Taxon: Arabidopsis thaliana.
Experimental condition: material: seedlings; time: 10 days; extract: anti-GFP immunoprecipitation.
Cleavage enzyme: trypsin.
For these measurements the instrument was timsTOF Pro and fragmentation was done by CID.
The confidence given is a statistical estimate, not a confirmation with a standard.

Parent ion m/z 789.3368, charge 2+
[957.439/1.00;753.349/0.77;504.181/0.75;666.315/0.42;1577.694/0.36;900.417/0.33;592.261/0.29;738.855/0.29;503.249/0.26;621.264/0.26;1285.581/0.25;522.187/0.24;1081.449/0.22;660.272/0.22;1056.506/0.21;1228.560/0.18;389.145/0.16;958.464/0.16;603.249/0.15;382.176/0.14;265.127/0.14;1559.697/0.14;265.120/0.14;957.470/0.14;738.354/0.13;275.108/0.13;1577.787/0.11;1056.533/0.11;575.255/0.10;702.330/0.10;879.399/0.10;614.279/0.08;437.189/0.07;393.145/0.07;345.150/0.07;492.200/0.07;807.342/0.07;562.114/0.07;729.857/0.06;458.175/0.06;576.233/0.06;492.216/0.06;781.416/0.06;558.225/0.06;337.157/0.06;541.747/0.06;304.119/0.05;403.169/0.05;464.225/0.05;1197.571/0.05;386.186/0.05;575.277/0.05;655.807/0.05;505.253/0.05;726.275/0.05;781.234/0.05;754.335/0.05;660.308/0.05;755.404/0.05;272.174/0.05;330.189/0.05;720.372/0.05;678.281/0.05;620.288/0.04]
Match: EYGGDVGFSYC(cam)APR
Estimated confidence: secure, 99%
PTMs: carbamidomethylation on C11; Molecular formula: C69H96N18O23S; Calculated monoisotopic mass: 1576.6616 Da; Intensity explained: 62%; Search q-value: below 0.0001; Precursor neutral mass: 1576.659 Da; Order not shown by the fragments: E1-Y2, G4-D5, C11-A12, P13-R14
Fragment matches:
272.174 y2
503.249 y4
666.315 y5
753.349 y6
900.417 y7
957.439 y8
1056.506 y9
1228.560 y11
1285.581 y12
522.187 b5
621.264 b6
678.281 b7
275.108 b2-H2O
389.145 b4-H2O
504.181 b5-H2O
603.249 b6-H2O
660.272 b7-H2O
807.342 b8-H2O
265.120 a2
1577.694 p
393.145 internal-YGGD
492.200 internal-YC(cam)AP